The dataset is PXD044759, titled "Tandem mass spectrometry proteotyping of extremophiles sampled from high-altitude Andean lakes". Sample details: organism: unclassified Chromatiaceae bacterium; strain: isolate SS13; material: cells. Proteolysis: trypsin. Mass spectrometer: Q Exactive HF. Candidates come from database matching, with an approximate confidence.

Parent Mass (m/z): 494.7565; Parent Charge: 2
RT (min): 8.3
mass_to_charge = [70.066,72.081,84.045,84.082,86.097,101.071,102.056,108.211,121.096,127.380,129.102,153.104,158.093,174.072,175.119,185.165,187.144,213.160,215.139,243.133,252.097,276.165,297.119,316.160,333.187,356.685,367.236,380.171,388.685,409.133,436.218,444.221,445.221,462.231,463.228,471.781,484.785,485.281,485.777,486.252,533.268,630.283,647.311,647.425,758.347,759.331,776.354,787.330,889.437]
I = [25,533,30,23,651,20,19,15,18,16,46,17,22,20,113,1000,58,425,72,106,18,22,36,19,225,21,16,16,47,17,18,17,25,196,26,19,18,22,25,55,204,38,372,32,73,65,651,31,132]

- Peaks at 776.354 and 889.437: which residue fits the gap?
  Measured gap 113.083 versus residue mass 113.084: a match to leucine or isoleucine (L/I).

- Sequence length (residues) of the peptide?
  9 residues in total.

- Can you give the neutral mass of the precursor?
  987.498 Da, found by subtracting 1.00728 from the m/z and multiplying the difference by 2.

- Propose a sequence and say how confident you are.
  VLENAEGTR
Est. probability: 0.99

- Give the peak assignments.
  72.081 is immonium V, 84.045 is immonium E-H2O, 86.097 is immonium L/I, 102.056 is immonium E, 158.093 is y1-NH3, 175.119 is y1, 185.165 is a2, 213.160 is b2, 215.139 is internal LE-CO, 243.133 is internal LE, 276.165 is y2, 316.160 is y3-NH3, 333.187 is y3, 380.171 is y7-NH3++, 388.685 is y7++, 436.218 is y8-H2O++, 444.221 is y4-H2O, 445.221 is y8++, 462.231 is y4, 533.268 is y5, 630.283 is y6-NH3, 647.311 is y6, 758.347 is y7-H2O, 759.331 is y7-NH3, 776.354 is y7, 889.437 is y8